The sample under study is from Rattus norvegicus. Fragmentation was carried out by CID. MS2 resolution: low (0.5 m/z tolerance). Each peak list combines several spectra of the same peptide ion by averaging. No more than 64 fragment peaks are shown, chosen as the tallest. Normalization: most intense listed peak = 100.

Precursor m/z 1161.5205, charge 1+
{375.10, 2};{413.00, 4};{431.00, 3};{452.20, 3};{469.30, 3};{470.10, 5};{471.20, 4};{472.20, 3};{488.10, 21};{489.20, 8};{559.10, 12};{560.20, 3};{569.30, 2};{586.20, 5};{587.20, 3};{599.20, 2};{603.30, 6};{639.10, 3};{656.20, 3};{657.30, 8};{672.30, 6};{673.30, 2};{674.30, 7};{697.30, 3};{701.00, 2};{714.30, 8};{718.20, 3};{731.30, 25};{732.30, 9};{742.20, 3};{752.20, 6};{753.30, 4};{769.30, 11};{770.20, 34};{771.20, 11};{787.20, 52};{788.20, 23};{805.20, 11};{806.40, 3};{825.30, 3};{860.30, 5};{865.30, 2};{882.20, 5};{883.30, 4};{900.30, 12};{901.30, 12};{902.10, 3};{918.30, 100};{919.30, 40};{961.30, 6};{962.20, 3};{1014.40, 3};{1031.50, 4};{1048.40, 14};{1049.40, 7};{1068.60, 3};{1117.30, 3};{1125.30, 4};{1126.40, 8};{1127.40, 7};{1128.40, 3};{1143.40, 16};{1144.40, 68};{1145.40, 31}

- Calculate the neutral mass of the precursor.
  Mass (neutral) 1160.513 Da, computed as (m/z − 1.00728) × 1.

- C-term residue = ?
  K (lysine).

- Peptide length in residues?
  The peptide has 11 residues.

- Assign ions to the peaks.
  731.30 [y7], 1048.40 [y10], 488.10 [b5], 559.10 [b6], 787.20 [b8], 918.30 [b9], 769.30 [b8-18], 770.20 [b8-17], 900.30 [b9-18], 901.30 [b9-17], 1143.40 [precursor-18], 1144.40 [precursor-17], 489.20 [b5+i], 560.20 [b6+i], 732.30 [y7+i], 771.20 [b8-17+i], 788.20 [b8+i], 919.30 [b9+i], 1049.40 [y10+i]

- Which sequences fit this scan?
  [+42.0106]-ASTEGANNMPK, very high

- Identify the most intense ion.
  Peak at m/z 918.30, assigned b9: the first 9 residues (ASTEGANNM), charge 1+.

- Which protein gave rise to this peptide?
  Excitatory amino acid transporter 2 (Slc1a2, P31596), residues 2 to 12.